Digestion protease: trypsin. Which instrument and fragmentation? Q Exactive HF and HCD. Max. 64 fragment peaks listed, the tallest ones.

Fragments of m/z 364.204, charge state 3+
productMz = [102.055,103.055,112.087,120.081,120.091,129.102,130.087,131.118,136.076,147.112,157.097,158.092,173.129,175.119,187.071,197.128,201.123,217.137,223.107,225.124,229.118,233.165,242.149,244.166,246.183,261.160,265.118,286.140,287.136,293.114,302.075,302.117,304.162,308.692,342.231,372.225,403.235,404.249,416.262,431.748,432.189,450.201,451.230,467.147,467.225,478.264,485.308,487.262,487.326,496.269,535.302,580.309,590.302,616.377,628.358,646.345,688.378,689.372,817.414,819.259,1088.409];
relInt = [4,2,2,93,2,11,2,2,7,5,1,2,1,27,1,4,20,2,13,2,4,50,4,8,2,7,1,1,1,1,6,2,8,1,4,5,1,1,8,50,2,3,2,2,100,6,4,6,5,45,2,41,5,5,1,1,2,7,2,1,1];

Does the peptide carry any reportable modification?
No, nothing to report.

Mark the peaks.
175.119: y_1 | 304.162: y_2 | 451.230: y_3 | 403.235: y_6++ | 431.748: y_7++ | 496.269: y_8++ | 229.118: b_2 | 286.140: b_3 | 158.092: y_1-NH3 | 287.136: y_2-NH3 | 590.302: y_4-NH3 | 689.372: y_5-NH3 | 487.262: y_8-H2O++ | 201.123: a_2 | 129.102: internal GV-CO | 157.097: internal GV | 187.071: internal EG | 102.055: immonium E | 112.087: immonium R-NH3 | 120.081: immonium F

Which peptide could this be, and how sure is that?
VEGVVRFER
Match probability: 0.99
Not ruled out: none found

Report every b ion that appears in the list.
b2 and b3.